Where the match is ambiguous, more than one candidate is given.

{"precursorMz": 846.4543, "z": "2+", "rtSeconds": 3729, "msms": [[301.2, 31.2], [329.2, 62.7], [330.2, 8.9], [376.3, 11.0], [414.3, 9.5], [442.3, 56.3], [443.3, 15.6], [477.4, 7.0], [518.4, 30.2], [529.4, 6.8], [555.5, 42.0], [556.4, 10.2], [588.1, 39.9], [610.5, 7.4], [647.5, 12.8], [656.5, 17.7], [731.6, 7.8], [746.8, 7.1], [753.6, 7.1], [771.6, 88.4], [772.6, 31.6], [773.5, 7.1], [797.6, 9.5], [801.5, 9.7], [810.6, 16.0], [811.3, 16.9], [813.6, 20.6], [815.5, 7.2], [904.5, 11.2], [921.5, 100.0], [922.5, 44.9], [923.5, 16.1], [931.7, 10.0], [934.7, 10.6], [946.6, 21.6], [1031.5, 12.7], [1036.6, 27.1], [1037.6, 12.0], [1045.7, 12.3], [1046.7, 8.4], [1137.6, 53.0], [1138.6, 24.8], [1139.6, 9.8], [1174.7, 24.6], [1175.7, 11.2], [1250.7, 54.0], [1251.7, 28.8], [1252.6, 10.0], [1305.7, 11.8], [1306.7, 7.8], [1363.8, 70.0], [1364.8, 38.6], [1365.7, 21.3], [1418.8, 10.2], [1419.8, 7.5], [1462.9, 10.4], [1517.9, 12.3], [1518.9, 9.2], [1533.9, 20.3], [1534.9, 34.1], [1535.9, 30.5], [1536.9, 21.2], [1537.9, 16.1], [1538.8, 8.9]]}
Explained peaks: 518.4 y4 | 647.5 y5 | 921.5 y7 | 1036.6 y8 | 1137.6 y9 | 1250.7 y10 | 1363.8 y11 | 329.2 b1 | 442.3 b2 | 555.5 b3 | 656.5 b4 | 771.6 b5 | 931.7 b6 | 1045.7 b7 | 1174.7 b8 | 1305.7 b9 | 1418.8 b10 | 1517.9 b11 | 904.5 y7-17 | 753.6 b5-18 | 301.2 a1 | 414.3 a2 | 443.3 b2 M+1 | 556.4 b3 M+1 | 772.6 b5 M+1 | 922.5 y7 M+1 | 1037.6 y8 M+1 | 1046.7 b7 M+1 | 1138.6 y9 M+1 | 1175.7 b8 M+1 | 1251.7 y10 M+1 | 1306.7 b9 M+1 | 1364.8 y11 M+1 | 1419.8 b10 M+1 | 1518.9 b11 M+1
Candidate sequences: {"(+229.16)-VILTDC(+57.02)NEMLVR": "firm, 99%"}
Elemental formula: C69[13C]4H127N18[15N]O22S2; Bond coverage: 11 of 11; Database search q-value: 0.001; Neutral mass: 1690.894 Da; Order taken from the database: none

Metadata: This one is from Pelagomonas calceolata. Protein digestion was performed with trypsin. How were the spectra acquired? On LTQ Orbitrap Velos, using CID. Expect fragment mass errors of up to 0.5 m/z.